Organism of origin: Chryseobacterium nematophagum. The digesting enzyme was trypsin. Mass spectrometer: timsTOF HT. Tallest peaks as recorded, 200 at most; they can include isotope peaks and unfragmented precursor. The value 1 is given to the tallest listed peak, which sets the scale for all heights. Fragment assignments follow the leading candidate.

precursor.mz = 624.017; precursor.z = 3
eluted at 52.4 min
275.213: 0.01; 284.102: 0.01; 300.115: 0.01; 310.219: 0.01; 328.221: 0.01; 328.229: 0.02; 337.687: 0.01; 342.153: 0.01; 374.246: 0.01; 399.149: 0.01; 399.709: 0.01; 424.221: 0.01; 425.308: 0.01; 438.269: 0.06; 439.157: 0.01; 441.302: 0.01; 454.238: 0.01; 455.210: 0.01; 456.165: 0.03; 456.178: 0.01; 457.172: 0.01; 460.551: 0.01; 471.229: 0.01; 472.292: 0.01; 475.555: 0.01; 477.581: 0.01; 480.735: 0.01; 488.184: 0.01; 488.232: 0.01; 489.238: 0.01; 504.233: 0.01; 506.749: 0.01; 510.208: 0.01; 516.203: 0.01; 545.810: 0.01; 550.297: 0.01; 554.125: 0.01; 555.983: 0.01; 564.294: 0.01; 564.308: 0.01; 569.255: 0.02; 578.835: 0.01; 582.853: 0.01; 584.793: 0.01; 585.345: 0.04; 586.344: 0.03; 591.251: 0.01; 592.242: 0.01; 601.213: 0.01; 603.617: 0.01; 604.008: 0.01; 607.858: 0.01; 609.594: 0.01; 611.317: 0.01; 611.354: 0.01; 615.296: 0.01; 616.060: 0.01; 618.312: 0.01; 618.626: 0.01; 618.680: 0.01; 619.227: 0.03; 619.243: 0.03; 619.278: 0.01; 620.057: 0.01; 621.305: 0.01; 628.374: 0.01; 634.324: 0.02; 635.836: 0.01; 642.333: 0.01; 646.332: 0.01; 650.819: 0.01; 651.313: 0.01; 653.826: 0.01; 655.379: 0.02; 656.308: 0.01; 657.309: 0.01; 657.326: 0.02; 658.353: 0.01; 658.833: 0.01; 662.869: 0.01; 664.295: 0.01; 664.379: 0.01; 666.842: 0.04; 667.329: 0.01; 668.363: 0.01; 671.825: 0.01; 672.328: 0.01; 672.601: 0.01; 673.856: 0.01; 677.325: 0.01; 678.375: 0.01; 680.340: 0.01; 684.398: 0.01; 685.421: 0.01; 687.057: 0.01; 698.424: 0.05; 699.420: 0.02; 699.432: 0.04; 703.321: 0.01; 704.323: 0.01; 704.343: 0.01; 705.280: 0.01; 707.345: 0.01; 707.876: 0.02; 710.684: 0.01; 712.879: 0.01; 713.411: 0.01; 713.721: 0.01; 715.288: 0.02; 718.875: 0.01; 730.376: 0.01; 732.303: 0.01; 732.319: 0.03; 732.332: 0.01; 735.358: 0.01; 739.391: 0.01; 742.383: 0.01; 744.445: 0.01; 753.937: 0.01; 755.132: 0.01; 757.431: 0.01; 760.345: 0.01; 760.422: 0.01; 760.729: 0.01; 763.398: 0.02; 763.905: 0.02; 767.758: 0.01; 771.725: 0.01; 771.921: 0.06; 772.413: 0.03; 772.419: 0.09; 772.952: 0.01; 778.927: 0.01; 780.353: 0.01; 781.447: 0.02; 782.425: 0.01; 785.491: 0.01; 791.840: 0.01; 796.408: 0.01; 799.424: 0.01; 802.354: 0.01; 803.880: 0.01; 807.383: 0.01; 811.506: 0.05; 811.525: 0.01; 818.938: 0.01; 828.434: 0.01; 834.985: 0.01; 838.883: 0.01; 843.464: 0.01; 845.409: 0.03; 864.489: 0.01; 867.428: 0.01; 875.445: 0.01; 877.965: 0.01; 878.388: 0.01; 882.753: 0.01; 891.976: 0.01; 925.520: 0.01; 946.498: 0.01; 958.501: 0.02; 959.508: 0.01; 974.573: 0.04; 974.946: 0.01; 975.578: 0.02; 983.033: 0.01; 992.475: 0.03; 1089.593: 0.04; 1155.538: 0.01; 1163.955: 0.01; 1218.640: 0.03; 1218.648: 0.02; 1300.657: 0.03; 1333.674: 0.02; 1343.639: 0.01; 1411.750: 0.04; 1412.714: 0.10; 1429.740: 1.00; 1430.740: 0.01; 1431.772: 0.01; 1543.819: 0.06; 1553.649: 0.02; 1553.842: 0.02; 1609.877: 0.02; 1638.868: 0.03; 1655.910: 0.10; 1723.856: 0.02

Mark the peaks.
275.213 is y2 | 310.219 is b3-H2O | 328.221 is b3 | 374.246 is int ILF | 424.221 is int LFY | 438.269 is y3 | 441.302 is b4 | 585.345 is y4 | 586.344 is y4 13C | 666.842 is y10++ | 698.424 is y5 | 699.432 is y5 13C | 732.319 is int PNEDYI | 763.398 is y12-NH3++ | 763.905 is y12-NH3++ 13C | 771.921 is y12++ | 772.419 is y12++ 13C | 781.447 is b7 | 811.506 is y6 | 974.573 is y7 | 975.578 is y7 13C | 1089.593 is y8 | 1218.640 is y9 | 1411.750 is y11-H2O | 1412.714 is y11-NH3 | 1429.740 is y11 | 1430.740 is y11 13C | 1638.868 is y13-NH3 | 1655.910 is y13

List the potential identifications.
TILLPNEDYILFYKK (prob. 99%)

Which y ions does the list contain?
y2, y3, y4, y5, y6, y7, y8, y9, y10, y11, y12 and y13.

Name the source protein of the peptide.
Uncharacterized protein (D1632_00280, A0A3M7LEX2), residues 60 to 74.